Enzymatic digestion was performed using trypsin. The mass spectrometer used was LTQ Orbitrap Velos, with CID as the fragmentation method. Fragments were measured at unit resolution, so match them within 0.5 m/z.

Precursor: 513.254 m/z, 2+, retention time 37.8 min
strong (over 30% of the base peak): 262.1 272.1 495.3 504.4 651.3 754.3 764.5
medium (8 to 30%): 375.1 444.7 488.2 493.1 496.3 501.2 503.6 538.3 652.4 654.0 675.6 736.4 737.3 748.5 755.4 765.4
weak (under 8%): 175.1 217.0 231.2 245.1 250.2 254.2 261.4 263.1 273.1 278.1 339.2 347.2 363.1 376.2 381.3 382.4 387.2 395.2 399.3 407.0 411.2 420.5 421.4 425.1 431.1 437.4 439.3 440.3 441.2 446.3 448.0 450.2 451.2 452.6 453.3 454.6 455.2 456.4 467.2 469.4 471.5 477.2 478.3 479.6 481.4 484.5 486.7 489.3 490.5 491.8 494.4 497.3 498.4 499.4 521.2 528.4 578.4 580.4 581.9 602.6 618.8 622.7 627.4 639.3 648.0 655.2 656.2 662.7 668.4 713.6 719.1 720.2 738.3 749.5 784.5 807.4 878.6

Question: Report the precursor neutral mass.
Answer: 1024.493 Da, i.e. (m/z − 1.00728) × 2.

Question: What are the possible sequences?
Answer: FNIYTDPR - 0.99

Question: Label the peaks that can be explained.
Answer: {"175.1": "y1", "245.1": "b2-NH3", "262.1": "b2", "272.1": "y2", "347.2": "a3", "375.1": "b3", "376.2": "b3 13C", "387.2": "y3", "488.2": "y4", "489.3": "y4 13C", "504.4": "p-H2O++", "521.2": "b4-NH3", "538.3": "b4", "639.3": "b5", "651.3": "y5", "652.4": "y5 13C", "736.4": "b6-H2O", "754.3": "b6", "755.4": "b6 13C", "764.5": "y6", "765.4": "y6 13C"}

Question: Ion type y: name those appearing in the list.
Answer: y1, y2, y3, y4, y5 and y6.

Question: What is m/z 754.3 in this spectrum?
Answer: At m/z 754.3 the ion is b6, which denotes the first 6 residues (FNIYTD), charge 1+.

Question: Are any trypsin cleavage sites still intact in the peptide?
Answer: Count: 0.

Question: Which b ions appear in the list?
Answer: b2, b3, b4, b5 and b6.